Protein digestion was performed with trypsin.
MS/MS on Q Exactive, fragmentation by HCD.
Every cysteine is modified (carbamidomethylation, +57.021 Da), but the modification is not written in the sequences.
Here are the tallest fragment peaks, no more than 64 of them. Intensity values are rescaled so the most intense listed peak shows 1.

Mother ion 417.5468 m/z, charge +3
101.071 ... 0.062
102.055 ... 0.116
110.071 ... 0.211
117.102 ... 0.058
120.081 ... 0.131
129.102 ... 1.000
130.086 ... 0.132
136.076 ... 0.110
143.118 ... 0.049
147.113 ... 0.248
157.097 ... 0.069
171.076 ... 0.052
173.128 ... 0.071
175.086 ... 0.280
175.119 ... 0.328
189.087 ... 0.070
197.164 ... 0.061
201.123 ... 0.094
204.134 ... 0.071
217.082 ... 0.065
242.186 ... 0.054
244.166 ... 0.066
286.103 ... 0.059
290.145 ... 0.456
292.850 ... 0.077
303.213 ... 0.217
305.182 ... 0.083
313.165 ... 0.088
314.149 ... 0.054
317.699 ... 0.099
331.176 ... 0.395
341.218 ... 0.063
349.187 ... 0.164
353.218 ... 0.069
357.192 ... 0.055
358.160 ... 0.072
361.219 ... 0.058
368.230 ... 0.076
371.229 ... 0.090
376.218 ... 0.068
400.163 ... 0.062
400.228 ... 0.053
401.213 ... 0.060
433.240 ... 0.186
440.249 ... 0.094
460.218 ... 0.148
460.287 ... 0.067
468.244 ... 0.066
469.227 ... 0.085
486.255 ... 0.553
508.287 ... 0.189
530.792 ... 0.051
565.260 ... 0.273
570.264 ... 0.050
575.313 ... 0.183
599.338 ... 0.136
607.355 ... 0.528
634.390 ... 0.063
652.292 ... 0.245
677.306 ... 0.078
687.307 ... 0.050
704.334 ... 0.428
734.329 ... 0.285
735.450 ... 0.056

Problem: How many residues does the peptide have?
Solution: The peptide is 10 residues long.

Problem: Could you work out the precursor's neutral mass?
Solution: Using (m/z − 1.00728) × 3, the mass is 1249.619 Da.

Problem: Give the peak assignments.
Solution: 102.06 [immonium E], 129.10 [y1-H2O], 130.09 [y1-NH3], 147.11 [y1], 242.19 [b2], 331.18 [y2-H2O], 349.19 [y2], 353.22 [b3-H2O], 358.16 [internal-LED], 371.23 [b3], 460.22 [y3-H2O], 468.24 [b4-H2O], 469.23 [b4-NH3], 486.26 [b4], 565.26 [y4], 599.34 [b5], 652.29 [y5]

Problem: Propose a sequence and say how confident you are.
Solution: KLEDLSSEW(ox)K (good)

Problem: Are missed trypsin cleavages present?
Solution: 1 left uncut: after K1.